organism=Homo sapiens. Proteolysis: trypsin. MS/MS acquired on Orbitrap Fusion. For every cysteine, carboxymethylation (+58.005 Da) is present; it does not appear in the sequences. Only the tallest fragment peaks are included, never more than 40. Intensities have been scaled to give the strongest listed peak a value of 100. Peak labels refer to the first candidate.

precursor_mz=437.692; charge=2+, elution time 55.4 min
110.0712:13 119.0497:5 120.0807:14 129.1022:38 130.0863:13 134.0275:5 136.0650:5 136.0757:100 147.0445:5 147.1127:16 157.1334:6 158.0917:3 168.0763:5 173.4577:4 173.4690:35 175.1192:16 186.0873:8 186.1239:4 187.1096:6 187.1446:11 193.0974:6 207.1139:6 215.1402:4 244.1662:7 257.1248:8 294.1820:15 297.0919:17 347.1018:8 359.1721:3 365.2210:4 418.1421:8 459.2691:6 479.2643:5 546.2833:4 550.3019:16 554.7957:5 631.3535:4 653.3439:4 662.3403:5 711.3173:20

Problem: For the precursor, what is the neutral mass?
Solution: Applying (m/z − 1.00728) × 2 yields 873.369 Da.

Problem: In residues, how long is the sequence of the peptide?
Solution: Peptide length = 7 residues.

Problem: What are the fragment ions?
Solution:
| m/z | ion |
|---|---|
| 147.1127 | y1 |
| 294.1820 | y2 |
| 365.2210 | y3 |
| 479.2643 | y4 |
| 550.3019 | y5 |
| 711.3173 | y6 |
| 129.1022 | y1-H2O |
| 130.0863 | y1-NH3 |
| 297.0919 | a2 |
| 158.0917 | int(AN-CO) |
| 186.0873 | int(AN) |
| 257.1248 | int(ANA) |
| 347.1018 | int(CAN) |
| 418.1421 | int(CANA) |
| 120.0807 | imm F |
| 136.0757 | imm Y |

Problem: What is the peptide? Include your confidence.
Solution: YCANAFK
ID confidence: 99%

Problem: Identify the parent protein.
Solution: ATP-binding cassette sub-family E member 1 (ABCE1, P61221), residues 87 to 93.

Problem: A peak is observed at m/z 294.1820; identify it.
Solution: m/z 294.1820: y2, the last 2 residues (FK), charge 1+.

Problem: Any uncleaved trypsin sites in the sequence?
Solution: There are none.

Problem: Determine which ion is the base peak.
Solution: For m/z 136.0757, the assignment is imm Y: the immonium ion of tyrosine.